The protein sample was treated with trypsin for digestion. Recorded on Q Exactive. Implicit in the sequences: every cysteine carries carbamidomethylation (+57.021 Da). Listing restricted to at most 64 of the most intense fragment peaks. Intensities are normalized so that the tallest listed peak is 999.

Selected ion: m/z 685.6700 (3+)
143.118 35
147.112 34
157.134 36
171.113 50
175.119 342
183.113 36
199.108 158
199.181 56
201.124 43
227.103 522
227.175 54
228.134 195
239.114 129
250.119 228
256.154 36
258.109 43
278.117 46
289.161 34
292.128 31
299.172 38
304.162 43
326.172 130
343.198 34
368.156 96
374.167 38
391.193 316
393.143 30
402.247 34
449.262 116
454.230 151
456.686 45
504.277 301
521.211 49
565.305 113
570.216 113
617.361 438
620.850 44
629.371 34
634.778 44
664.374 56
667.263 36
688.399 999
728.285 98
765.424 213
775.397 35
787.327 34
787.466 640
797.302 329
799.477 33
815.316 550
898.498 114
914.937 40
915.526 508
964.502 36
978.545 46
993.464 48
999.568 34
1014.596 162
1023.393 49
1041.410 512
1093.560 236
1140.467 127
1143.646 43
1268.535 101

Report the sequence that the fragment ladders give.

The precursor appears at m/z 685.6700 with charge 3+; its neutral mass is 2053.988 Da.

y series, reading in from the C-terminus, initial value water plus a proton (19.018):
y1 175.119: +156.101 = R
y2 304.162: +129.043 = E
y3 391.193: +87.031 = S
y4 504.277: +113.084 = L/I
y5 617.361: +113.084 = L/I
y6 688.399: +71.038 = A
y7 787.466: +99.067 = V
y8 915.526: +128.060 = Q
y9 1014.596: +99.070 = V
y10 1143.646: +129.050 = E
Last y -> MH+ (whole peptide): 911.35 = an open gap

Reading from the N-terminal end, the b series starts at a proton (1.007):
b2 239.114: +238.107 = maybe H + T; order not shown
b3 368.156: +129.042 = E
b5 570.216: +202.060 = maybe A + M, or D + S; order not shown
b7 728.285: +158.069 = maybe A + S, or G + T; order not shown
b8 815.316: +87.031 = S
b10 1041.410: +226.094 = maybe E + P; order not shown
b12 1268.535: +227.125 = maybe A + R, or L/I + N, or Q + V; order not shown

From b 815.316, y 1143.646 and the neutral mass: 97.04 = P

That gives [238.107]E[202.060][158.069]SPEVQVALLSER; these steps do not settle the rest. L = Leu or Ile.

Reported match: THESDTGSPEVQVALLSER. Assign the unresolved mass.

- TH: calculated 238.107, observed 238.107
- SD: calculated 202.059, observed 202.060
- TG: calculated 158.069, observed 158.069
Total: 2053.992 Da calculated, 2053.988 Da from the precursor.

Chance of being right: 99%
Annotation: 175.119 -> y1; 304.162 -> y2; 391.193 -> y3; 504.277 -> y4; 617.361 -> y5; 688.399 -> y6; 787.466 -> y7; 915.526 -> y8; 1014.596 -> y9; 1143.646 -> y10; 620.850 -> y11++; 239.114 -> b2; 368.156 -> b3; 570.216 -> b5; 728.285 -> b7; 815.316 -> b8; 456.686 -> b9++; 1041.410 -> b10; 521.211 -> b10++; 1268.535 -> b12; 634.778 -> b12++; 374.167 -> y3-NH3; 898.498 -> y8-NH3; 449.262 -> y8-H2O++; 797.302 -> b8-H2O; 1023.393 -> b10-H2O; 787.327 -> a8; 143.118 -> int VA-CO; 171.113 -> int VA; 183.113 -> int LS-H2O; 199.108 -> int PE-CO; 199.181 -> int LL-CO; 201.124 -> int LS; 227.103 -> int PE; 227.175 -> int LL; 228.134 -> int VQ; 299.172 -> int QVA; 326.172 -> int PEV; 454.230 -> int PEVQ
Likely also present: NYDNVTVYLNR [z=2] - 289.161 -> y2; 393.143 -> b3; 402.247 -> y3; 565.305 -> y4; 664.374 -> y5; 765.424 -> y6; 1093.560 -> y9